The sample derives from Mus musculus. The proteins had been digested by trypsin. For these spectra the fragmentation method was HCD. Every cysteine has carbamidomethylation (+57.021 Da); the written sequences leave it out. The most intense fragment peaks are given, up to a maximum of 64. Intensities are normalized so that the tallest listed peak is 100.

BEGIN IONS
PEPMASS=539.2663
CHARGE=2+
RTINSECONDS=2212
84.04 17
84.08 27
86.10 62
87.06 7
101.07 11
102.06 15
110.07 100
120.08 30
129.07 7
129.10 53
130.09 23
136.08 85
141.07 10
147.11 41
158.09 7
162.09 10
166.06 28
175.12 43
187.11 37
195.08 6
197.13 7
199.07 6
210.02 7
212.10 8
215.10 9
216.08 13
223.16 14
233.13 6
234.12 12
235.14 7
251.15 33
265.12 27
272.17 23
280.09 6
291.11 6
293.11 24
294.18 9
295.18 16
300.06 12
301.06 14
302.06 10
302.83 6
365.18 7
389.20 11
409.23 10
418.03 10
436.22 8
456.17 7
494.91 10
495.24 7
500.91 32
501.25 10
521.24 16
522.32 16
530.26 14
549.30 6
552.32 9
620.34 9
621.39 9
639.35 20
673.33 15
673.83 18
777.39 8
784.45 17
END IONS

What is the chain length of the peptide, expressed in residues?
It has 10 residues.

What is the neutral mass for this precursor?
1076.518 Da, obtained as 2 × (m/z − 1.00728).

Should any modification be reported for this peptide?
Yes, the peptide has oxidation on M9.

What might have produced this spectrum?
* DVNEAIAAM[Oxidation]K [firm, 99%]

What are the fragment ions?
86.10,imm L/I
129.10,y_1-H2O
147.11,y_1
187.11,a_2
84.08,imm K-NH3
130.09,y_1-NH3
84.04,imm E-H2O
102.06,imm E
530.26,parent-H2O²⁺
620.34,y_6
215.10,b_2
436.22,y_4
87.06,imm N
365.18,y_3
549.30,y_5

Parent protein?
Tubulin alpha chain-like 3 (Tubal3, Q3UX10), residues 334 to 343.